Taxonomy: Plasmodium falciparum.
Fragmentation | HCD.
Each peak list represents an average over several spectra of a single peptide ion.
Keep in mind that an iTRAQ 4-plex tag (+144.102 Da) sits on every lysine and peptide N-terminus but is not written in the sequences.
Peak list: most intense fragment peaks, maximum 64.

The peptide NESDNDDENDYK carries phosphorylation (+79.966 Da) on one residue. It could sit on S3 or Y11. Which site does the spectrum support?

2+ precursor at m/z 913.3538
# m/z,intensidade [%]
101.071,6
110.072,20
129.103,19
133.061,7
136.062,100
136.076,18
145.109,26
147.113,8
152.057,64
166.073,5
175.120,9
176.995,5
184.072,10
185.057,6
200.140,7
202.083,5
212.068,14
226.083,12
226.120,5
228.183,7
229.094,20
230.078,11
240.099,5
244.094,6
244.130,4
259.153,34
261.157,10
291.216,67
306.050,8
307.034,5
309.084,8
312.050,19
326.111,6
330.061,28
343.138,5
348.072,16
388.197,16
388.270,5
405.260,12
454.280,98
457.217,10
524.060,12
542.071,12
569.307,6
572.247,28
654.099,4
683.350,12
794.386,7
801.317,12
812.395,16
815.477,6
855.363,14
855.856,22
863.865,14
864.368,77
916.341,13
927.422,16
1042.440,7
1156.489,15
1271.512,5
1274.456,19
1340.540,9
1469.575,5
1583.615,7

Assigned site S3: NES[+79.9663]DNDDENDYK. Fits S3, not Y11: y2 at 454.280, y5 at 812.395 and y6 at 927.422.

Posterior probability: 0.99
Explained peaks:
y1 291.216
y2 454.280
y3 569.307
y4 683.350
y5 812.395
y6 927.422
y7 1042.440
y8 1156.489
y9 1271.512
b1 259.153
b2 388.197
y5-H2O 794.386
y10-H3PO4 1340.540
y11-H3PO4 1469.575
b3-H3PO4 457.217
b4-H3PO4 572.247
b6-H3PO4 801.317
b7-H3PO4 916.341
b10-H3PO4 1274.456
precursor-H3PO4^2 864.368
int. DN-CO 202.083
int. EN-H2O 226.083
int. DN 230.078
int. EN 244.094
Y immonium 136.076
tag ion 145.109